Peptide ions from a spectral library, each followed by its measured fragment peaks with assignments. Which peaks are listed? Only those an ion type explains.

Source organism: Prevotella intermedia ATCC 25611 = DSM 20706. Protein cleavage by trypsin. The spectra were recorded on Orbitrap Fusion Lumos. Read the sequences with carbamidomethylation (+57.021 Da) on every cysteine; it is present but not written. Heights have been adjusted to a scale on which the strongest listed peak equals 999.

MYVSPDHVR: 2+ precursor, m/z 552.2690
104.053 197 Imm-M
110.072 22 Imm-H
136.077 128 Imm-Y
159.114 19 int(VS-28)
175.120 113 y(1)
187.109 57 int(VS)
235.146 68 int(YV-28)
263.141 33 int(YV)
267.118 999 a(2)
274.190 24 y(2)
295.113 504 b(2)
312.169 130 y(5)^2
350.173 29 int(YVS)
355.685 109 y(6)^2
394.182 88 b(3)
394.222 15 y(3)-17
405.220 42 y(7)^2
411.249 267 y(3)
463.205 12 b(4)-18
481.215 22 b(4)
486.752 25 y(8)^2
509.252 14 y(4)-17
526.277 39 y(4)
606.305 28 y(5)-17
623.331 423 y(5)
692.352 21 y(6)-18
693.342 32 y(6)-17
710.364 657 y(6)
791.424 25 y(7)-18
792.413 34 y(7)-17
809.432 634 y(7)
972.497 122 y(8)
973.500 140 y(8) 13C
ID confidence: very high

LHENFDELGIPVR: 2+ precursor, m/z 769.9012
110.071 208 Imm-H
175.119 98 y(1)
197.128 23 int(PV)
223.155 247 a(2)
239.114 43 int(HE-28)
249.098 30 int(HE-18)
251.150 999 b(2)
267.109 134 int(HE)
354.213 110 y(3)-17
362.182 35 b(3)-18
363.141 26 int(HEN-18)
371.240 391 y(3)
380.193 337 b(3)
381.152 26 int(HEN)
484.324 37 y(4)
494.236 69 b(4)
528.220 26 int(HENF)
541.346 164 y(5)
613.310 30 a(5)
641.303 43 b(5)
654.429 156 y(6)
704.355 25 y(12)-18^2
704.850 72 y(12)-17^2
713.359 414 y(12)^2
713.861 431 y(12)^2 13C
756.331 51 b(6)
760.896 34 prec-18^2
761.393 68 prec-17^2
765.461 29 y(7)-18
783.471 282 y(7)
857.378 17 a(7)
868.354 21 b(7)-17
885.372 46 b(7)
898.498 222 y(8)
998.455 33 b(8)
1045.566 184 y(9)
1055.477 77 b(9)
1140.567 21 a(10)
1142.582 50 y(10)-17
1159.609 519 y(10)
1168.562 65 b(10)
1270.642 97 y(11)-18
1271.637 141 y(11)-18 13C
1288.650 943 y(11)
ID confidence: very high